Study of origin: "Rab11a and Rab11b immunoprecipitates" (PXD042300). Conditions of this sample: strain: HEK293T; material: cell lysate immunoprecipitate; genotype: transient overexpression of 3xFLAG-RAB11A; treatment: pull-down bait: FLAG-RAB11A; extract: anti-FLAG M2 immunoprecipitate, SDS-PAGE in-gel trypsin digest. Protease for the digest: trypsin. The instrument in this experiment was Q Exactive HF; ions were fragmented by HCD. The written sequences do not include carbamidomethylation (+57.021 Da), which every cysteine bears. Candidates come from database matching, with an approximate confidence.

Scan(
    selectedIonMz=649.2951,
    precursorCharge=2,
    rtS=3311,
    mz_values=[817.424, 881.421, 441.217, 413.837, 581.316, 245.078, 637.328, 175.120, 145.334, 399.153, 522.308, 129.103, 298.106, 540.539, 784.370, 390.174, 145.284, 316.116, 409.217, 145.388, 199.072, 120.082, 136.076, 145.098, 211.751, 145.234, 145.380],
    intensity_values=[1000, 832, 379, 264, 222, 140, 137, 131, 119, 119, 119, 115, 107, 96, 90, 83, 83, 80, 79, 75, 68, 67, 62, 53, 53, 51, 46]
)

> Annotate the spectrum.
136.076 is immonium Y | 175.120 is y1+ | 245.078 is b2+ | 298.106 is b3-H2O+ | 316.116 is b3+ | 399.153 is b4-H2O+ | 409.217 is y7-CH4SO++ | 441.217 is y7++ | 522.308 is y4+ | 637.328 is y5+ | 784.370 is y6+ | 817.424 is y7-CH4SO+ | 881.421 is y7+

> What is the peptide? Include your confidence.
{"EDATPM[Oxidation]DAYLR": "confident"}

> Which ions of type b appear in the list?
b2 and b3.

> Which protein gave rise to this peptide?
OTU domain-containing protein 4 (OTUD4, Q01804), residues 20 to 30.